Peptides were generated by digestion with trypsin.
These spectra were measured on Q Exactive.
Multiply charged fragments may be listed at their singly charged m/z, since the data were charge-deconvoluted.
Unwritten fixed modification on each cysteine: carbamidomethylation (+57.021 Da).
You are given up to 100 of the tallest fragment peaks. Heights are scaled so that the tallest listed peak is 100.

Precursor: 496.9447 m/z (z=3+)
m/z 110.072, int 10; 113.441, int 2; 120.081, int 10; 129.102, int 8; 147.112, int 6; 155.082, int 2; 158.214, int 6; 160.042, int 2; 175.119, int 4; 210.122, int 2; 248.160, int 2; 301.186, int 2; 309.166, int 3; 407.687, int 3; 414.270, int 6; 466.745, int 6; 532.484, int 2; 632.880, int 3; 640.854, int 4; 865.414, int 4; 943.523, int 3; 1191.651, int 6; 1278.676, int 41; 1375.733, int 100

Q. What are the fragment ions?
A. 147.112 = y1; 301.186 = y3; 414.270 = y4; 1191.651 = y10; 1278.676 = y11; 1375.733 = y12; 129.102 = y1-H2O; 155.082 = internal-GP; 120.081 = imm. F

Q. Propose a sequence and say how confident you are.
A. LPSYFVRPDLGPK
Chance of being right: 0.99

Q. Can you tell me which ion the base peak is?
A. m/z 1375.733 corresponds to y12, i.e. the last 12 residues (PSYFVRPDLGPK), charge 1+.

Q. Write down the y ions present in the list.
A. y1, y3, y4, y10, y11 and y12.

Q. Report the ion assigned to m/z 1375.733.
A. The signal at m/z 1375.733 is annotated y12: the last 12 residues (PSYFVRPDLGPK), charge 1+.

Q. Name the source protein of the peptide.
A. Lysine-specific demethylase 3B (KDM3B, Q7LBC6), residues 1527 to 1539.